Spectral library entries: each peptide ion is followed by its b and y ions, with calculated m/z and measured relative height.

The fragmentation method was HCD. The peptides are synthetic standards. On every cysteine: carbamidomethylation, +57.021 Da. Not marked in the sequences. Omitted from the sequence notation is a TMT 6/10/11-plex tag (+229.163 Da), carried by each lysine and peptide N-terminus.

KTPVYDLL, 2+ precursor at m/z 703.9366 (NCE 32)
> m/z:245.186, height:2, id:y2
> m/z:442.802, height:15, id:b4++
> m/z:524.334, height:9, id:b5++
> m/z:581.847, height:100, id:b6++
> m/z:587.428, height:3, id:b1
> m/z:638.389, height:20, id:b7++
> m/z:688.476, height:3, id:b2
> m/z:884.597, height:2, id:b4
> m/z:1162.687, height:2, id:b6

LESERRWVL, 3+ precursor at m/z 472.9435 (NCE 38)
> m/z:132.102, height:18, id:y1
> m/z:231.170, height:5, id:y2
> m/z:343.254, height:17, id:b1
> m/z:365.230, height:16, id:y5++
> m/z:422.740, height:4, id:b5++
> m/z:472.297, height:30, id:b2
> m/z:473.267, height:100, id:y7++
> m/z:500.790, height:9, id:b6++
> m/z:537.788, height:7, id:y8++
> m/z:559.329, height:7, id:b3
> m/z:688.371, height:8, id:b4

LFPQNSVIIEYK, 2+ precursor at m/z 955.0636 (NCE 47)
> m/z:343.254, height:100, id:b1
> m/z:376.276, height:26, id:y1
> m/z:490.323, height:46, id:b2
> m/z:539.339, height:22, id:y2
> m/z:587.375, height:2, id:b3
> m/z:668.382, height:11, id:y3
> m/z:715.434, height:6, id:b4
> m/z:781.466, height:8, id:y4
> m/z:829.477, height:5, id:b5
> m/z:894.550, height:4, id:y5
> m/z:916.509, height:7, id:b6
> m/z:1015.577, height:3, id:b7
> m/z:1128.661, height:1, id:b8

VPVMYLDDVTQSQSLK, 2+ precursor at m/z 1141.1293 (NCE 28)
> m/z:329.239, height:100, id:b1
> m/z:376.276, height:22, id:y1
> m/z:656.400, height:11, id:b4
> m/z:791.482, height:11, id:y5
> m/z:977.014, height:33, id:y15++
> m/z:1020.589, height:11, id:y7
> m/z:1047.575, height:11, id:b7
> m/z:1119.657, height:11, id:y8
> m/z:1234.684, height:22, id:y9
> m/z:1953.020, height:11, id:y15

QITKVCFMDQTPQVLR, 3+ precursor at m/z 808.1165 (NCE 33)
> m/z:175.119, height:33, id:y1
> m/z:358.229, height:24, id:b1
> m/z:465.313, height:25, id:b4++
> m/z:471.313, height:12, id:b2
> m/z:514.847, height:27, id:b5++
> m/z:572.361, height:8, id:b3
> m/z:594.862, height:31, id:b6++
> m/z:612.383, height:23, id:y5
> m/z:668.397, height:21, id:b7++
> m/z:713.430, height:14, id:y6
> m/z:733.917, height:18, id:b8++
> m/z:791.430, height:100, id:b9++
> m/z:841.489, height:52, id:y7
> m/z:855.460, height:23, id:b10++
> m/z:905.983, height:36, id:b11++
> m/z:925.995, height:9, id:y13++
> m/z:956.516, height:12, id:y8
> m/z:976.518, height:13, id:y14++
> m/z:1018.539, height:9, id:b13++
> m/z:1033.060, height:19, id:y15++
> m/z:1087.556, height:15, id:y9
> m/z:1124.615, height:6, id:b15++
> m/z:1234.625, height:7, id:y10
> m/z:1394.656, height:10, id:y11

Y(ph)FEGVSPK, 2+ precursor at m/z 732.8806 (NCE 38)
> m/z:376.276, height:26, id:y1
> m/z:473.200, height:41, id:b1
> m/z:473.328, height:100, id:y2
> m/z:560.361, height:48, id:y3
> m/z:620.268, height:12, id:b2
> m/z:659.429, height:6, id:y4
> m/z:716.450, height:23, id:y5
> m/z:749.311, height:24, id:b3
> m/z:806.332, height:21, id:b4
> m/z:845.493, height:9, id:y6
> m/z:905.401, height:23, id:b5
> m/z:992.433, height:5, id:b6
> m/z:992.561, height:7, id:y7
> m/z:1089.486, height:1, id:b7

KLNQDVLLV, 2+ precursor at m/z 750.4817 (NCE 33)
> m/z:231.170, height:5, id:y2
> m/z:471.810, height:3, id:b4++
> m/z:529.324, height:83, id:b5++
> m/z:578.858, height:73, id:b6++
> m/z:587.428, height:1, id:b1
> m/z:635.400, height:100, id:b7++
> m/z:691.942, height:32, id:b8++
> m/z:1057.641, height:3, id:b5
> m/z:1156.709, height:2, id:b6
> m/z:1269.793, height:2, id:b7

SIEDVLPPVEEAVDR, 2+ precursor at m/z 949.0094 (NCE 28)
> m/z:175.119, height:43, id:y1
> m/z:317.202, height:14, id:b1
> m/z:430.286, height:14, id:b2
> m/z:460.251, height:14, id:y4
> m/z:559.329, height:14, id:b3
> m/z:674.356, height:71, id:b4
> m/z:773.424, height:43, id:b5
> m/z:886.508, height:100, id:b6
> m/z:1011.511, height:71, id:y9
> m/z:1223.663, height:14, id:y11

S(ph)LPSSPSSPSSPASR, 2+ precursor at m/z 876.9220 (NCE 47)
> m/z:175.119, height:100, id:y1
> m/z:262.151, height:20, id:y2
> m/z:333.188, height:6, id:y3
> m/z:397.169, height:83, id:b1
> m/z:430.241, height:69, id:y4
> m/z:510.253, height:8, id:b2
> m/z:517.273, height:26, id:y5
> m/z:604.305, height:9, id:y6
> m/z:701.358, height:54, id:y7
> m/z:781.369, height:2, id:b5
> m/z:788.390, height:17, id:y8
> m/z:875.422, height:10, id:y9
> m/z:972.474, height:36, id:y10
> m/z:1059.506, height:8, id:y11
> m/z:1146.539, height:6, id:y12
> m/z:1243.591, height:26, id:y13
> m/z:1356.675, height:3, id:y14

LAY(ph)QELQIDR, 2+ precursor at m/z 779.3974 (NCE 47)
> m/z:175.119, height:100, id:y1
> m/z:290.146, height:13, id:y2
> m/z:343.254, height:51, id:b1
> m/z:403.230, height:8, id:y3
> m/z:414.291, height:49, id:b2
> m/z:531.289, height:7, id:y4
> m/z:644.373, height:14, id:y5
> m/z:657.321, height:26, id:b3
> m/z:773.415, height:4, id:y6
> m/z:785.380, height:19, id:b4
> m/z:901.474, height:3, id:y7
> m/z:914.422, height:23, id:b5

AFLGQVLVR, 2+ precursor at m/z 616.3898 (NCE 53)
> m/z:175.119, height:96, id:y1
> m/z:274.187, height:13, id:y2
> m/z:301.207, height:91, id:b1
> m/z:336.214, height:1, id:y6++
> m/z:387.271, height:7, id:y3
> m/z:448.276, height:100, id:b2
> m/z:486.340, height:4, id:y4
> m/z:561.360, height:48, id:b3
> m/z:614.398, height:1, id:y5
> m/z:618.381, height:59, id:b4
> m/z:671.420, height:4, id:y6
> m/z:746.440, height:39, id:b5
> m/z:784.504, height:3, id:y7
> m/z:845.508, height:3, id:b6
> m/z:931.572, height:1, id:y8